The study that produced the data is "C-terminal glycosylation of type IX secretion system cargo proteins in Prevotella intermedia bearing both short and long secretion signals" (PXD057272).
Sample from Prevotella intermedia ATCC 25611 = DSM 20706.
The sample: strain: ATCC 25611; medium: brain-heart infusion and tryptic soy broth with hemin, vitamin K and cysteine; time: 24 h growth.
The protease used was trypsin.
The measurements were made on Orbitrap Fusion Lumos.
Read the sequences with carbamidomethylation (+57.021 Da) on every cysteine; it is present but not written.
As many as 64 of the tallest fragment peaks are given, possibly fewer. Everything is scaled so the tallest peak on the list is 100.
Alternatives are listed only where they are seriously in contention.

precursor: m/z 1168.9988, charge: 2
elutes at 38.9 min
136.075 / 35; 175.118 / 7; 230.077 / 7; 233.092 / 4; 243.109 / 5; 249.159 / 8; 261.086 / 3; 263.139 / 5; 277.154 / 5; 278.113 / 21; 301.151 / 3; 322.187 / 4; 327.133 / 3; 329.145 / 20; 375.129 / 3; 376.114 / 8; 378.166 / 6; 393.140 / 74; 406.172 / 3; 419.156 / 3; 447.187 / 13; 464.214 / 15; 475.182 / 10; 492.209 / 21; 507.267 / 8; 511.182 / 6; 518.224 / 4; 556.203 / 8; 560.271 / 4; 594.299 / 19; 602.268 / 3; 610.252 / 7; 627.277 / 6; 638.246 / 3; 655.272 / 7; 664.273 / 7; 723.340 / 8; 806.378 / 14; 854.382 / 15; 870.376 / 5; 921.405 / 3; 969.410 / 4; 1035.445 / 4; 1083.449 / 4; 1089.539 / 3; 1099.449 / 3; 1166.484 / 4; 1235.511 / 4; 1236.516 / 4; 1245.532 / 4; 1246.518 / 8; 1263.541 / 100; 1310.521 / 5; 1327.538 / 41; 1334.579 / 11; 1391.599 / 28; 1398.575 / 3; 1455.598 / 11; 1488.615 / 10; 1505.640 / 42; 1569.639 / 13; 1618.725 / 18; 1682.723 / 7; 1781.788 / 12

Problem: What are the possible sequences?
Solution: YNDVYINGAPM[Oxidation]NDMESGQFR
Estimated probability: 95%

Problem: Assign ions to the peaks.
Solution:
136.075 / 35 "Imm-Y"; 175.118 / 7 "y1"; 230.077 / 7 "int. ND"; 233.092 / 4 "?"; 243.109 / 5 "int. NGA"; 249.159 / 8 "int. YI-CO"; 261.086 / 3 "b2-NH3"; 263.139 / 5 "int. VY"; 277.154 / 5 "int. YI"; 278.113 / 21 "b2"; 301.151 / 3 "?"; 322.187 / 4 "y2"; 327.133 / 3 "?"; 329.145 / 20 "int. NDV"; 375.129 / 3 "b3-H2O"; 376.114 / 8 "b3-NH3"; 378.166 / 6 "int. DVY"; 393.140 / 74 "b3"; 406.172 / 3 "?"; 419.156 / 3 "?"; 447.187 / 13 "?"; 464.214 / 15 "a4"; 475.182 / 10 "b4-NH3"; 492.209 / 21 "b4"; 507.267 / 8 "y4"; 511.182 / 6 "?"; 518.224 / 4 "?"; 556.203 / 8 "?"; 560.271 / 4 "?"; 594.299 / 19 "y5"; 602.268 / 3 "?"; 610.252 / 7 "?"; 627.277 / 6 "a5"; 638.246 / 3 "b5-NH3"; 655.272 / 7 "b5"; 664.273 / 7 "y11 2+"; 723.340 / 8 "y6"; 806.378 / 14 "?"; 854.382 / 15 "y7"; 870.376 / 5 "?"; 921.405 / 3 "b8-H2O"; 969.410 / 4 "y8"; 1035.445 / 4 "?"; 1083.449 / 4 "y9"; 1089.539 / 3 "?"; 1099.449 / 3 "?"; 1166.484 / 4 "y10-CH4SO"; 1235.511 / 4 "?"; 1236.516 / 4 "?"; 1245.532 / 4 "?"; 1246.518 / 8 "?"; 1263.541 / 100 "y11-CH4SO"; 1310.521 / 5 "y11-NH3"; 1327.538 / 41 "y11"; 1334.579 / 11 "y12-CH4SO"; 1391.599 / 28 "y13-CH4SO"; 1398.575 / 3 "y12"; 1455.598 / 11 "y13"; 1488.615 / 10 "?"; 1505.640 / 42 "y14-CH4SO"; 1569.639 / 13 "y14"; 1618.725 / 18 "y15-CH4SO"; 1682.723 / 7 "y15"; 1781.788 / 12 "y16-CH4SO"

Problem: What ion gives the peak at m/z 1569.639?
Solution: The peak at m/z 1569.639 is y14: the last 14 residues (NGAPMNDMESGQFR), charge 1+.

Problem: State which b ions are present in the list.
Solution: b2, b3, b4 and b5.

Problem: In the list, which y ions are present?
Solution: y1, y2, y4, y5, y6, y7, y8, y9, y11, y12, y13, y14 and y15.